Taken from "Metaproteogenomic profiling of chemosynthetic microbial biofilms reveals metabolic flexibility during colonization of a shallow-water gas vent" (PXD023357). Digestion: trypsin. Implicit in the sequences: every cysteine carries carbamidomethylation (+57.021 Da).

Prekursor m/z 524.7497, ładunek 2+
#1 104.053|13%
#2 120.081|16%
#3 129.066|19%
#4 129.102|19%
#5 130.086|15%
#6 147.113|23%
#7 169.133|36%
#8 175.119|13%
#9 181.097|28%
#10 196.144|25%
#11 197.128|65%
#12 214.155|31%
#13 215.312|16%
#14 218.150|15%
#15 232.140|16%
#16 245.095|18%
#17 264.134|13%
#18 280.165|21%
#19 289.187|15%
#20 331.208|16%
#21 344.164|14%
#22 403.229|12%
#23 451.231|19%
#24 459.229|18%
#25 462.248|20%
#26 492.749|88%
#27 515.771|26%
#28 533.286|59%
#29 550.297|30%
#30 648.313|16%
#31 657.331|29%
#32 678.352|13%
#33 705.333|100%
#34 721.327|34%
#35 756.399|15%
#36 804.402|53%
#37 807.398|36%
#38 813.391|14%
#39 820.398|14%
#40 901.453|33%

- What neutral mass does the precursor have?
  It comes to 1047.485 Da, via (m/z − 1.00728) × 2.

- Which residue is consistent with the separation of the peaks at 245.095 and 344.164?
  The two peaks differ by 99.069; this matches valine (V), residue mass 99.068.

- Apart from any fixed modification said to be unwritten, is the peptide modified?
  Yes. Modification list: oxidation on M1.

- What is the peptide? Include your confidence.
    M(ox)PVGDAMVGR | 99%

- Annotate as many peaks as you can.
  705.333	y7+
492.749	p-CH4SO++
533.286	y5+
804.402	y8+
901.453	y9+
181.097	b2-CH4SO+
280.165	b3-CH4SO+
462.248	y4+
451.231	y9++
245.095	b2+
331.208	y3+
648.313	y6+
232.140	y2+
344.164	b3+
175.119	y1+
104.053	imm M

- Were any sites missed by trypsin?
  No missed cleavages.